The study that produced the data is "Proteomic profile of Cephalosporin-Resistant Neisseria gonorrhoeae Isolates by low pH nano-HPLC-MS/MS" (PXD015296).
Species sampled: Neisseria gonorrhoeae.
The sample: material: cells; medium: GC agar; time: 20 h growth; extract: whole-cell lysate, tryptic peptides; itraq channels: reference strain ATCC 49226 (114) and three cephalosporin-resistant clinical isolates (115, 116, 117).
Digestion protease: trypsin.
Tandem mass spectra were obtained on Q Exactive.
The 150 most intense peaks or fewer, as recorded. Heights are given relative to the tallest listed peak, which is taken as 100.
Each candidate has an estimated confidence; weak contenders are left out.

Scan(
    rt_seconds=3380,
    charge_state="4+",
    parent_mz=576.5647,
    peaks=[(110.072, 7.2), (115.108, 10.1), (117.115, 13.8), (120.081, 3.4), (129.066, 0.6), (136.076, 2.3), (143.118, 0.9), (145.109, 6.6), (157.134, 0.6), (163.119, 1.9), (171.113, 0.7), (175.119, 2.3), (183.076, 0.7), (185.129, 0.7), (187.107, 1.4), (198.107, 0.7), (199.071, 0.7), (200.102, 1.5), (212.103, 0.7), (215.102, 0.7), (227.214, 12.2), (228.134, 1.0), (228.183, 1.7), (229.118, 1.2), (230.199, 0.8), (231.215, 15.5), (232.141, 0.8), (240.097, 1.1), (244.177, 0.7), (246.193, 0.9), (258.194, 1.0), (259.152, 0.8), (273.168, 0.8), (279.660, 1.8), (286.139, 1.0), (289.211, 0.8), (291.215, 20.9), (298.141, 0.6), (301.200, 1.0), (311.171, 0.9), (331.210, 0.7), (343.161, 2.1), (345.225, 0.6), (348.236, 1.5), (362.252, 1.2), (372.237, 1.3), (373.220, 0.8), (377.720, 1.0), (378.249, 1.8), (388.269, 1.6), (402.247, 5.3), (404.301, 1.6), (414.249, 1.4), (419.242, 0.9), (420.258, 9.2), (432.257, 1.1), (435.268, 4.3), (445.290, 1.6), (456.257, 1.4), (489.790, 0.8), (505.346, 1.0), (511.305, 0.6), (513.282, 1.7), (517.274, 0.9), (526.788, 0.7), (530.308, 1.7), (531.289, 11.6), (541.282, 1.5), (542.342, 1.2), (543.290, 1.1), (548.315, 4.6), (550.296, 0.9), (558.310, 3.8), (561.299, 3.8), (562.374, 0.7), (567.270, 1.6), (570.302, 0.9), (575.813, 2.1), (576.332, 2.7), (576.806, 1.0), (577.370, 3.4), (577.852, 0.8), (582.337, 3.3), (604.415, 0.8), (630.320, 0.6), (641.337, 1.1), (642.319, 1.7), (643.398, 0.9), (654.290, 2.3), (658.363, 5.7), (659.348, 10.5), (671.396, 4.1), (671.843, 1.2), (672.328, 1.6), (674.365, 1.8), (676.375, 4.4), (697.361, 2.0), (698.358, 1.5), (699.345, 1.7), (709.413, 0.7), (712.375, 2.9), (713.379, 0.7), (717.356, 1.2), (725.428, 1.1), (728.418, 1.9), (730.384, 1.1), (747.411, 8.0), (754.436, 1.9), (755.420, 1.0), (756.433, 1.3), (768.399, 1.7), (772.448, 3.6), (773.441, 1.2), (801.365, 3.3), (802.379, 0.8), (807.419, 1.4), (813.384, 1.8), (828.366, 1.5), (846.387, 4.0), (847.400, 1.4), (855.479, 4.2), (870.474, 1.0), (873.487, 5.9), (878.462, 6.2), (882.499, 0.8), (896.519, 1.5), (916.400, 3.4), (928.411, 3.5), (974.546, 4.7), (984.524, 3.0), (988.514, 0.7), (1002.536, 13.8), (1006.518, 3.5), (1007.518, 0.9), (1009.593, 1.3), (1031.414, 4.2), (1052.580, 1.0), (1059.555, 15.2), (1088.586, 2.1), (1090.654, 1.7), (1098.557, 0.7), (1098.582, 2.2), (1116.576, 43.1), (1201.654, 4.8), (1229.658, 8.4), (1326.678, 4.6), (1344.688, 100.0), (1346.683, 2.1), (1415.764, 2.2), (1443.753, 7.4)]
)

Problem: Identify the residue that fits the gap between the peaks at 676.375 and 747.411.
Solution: The two peaks differ by 71.036; this matches alanine (A), residue mass 71.037.

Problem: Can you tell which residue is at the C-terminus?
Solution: It is lysine (K).

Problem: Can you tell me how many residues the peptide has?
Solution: 18 residues in total.

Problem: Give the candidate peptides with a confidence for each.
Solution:
* [+144.1021]-RQEITTEGGLDVLAQQEK[+144.1021] (99%)

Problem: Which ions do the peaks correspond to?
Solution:
b11: 1344.688
b9: 1116.576
y1: 291.215
b8: 1059.555
b7: 1002.536
reporter ion: 117.115
y3-NH3: 531.289
y4-NH3: 659.348
reporter ion: 115.108
y2: 420.258
b10: 1229.658
y5: 747.411
b12: 1443.753
cleaved tag: 145.109
b6: 873.487
y4-H2O: 658.363
y2-H2O: 402.247
y3: 548.315
b11-H2O: 1326.678
y4: 676.375
b6-H2O: 855.479
b4: 671.396
b3: 558.310
b5: 772.448
b7-H2O: 984.524
a12: 1415.764
internal GGLD: 343.161
a9: 1088.586
b5-H2O: 754.436
b3²⁺: 279.660
y3-H2O: 530.308
internal AQ: 200.102
b3-NH3: 541.282
internal DV-CO: 187.107
internal LD: 229.118
y5-NH3: 730.384
internal GLD: 286.139
b5-NH3: 755.420
b5-H2O²⁺: 377.720
internal GGL: 228.134
a4: 643.398
internal GL-CO: 143.118
internal DV: 215.102
b9-H2O: 1098.557
internal GL: 171.113
internal LA: 185.129
internal LA-CO: 157.134

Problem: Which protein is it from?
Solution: Pyridoxine 5'-phosphate synthase (pdxJ, Q5F6P1), residues 95 to 112.

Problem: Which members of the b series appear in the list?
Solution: b3, b4, b5, b6, b7, b8, b9, b10, b11 and b12.

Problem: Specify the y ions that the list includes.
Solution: y1, y2, y3, y4 and y5.

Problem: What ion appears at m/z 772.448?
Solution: m/z 772.448 corresponds to b5, i.e. the first 5 residues (RQEIT), charge 1+.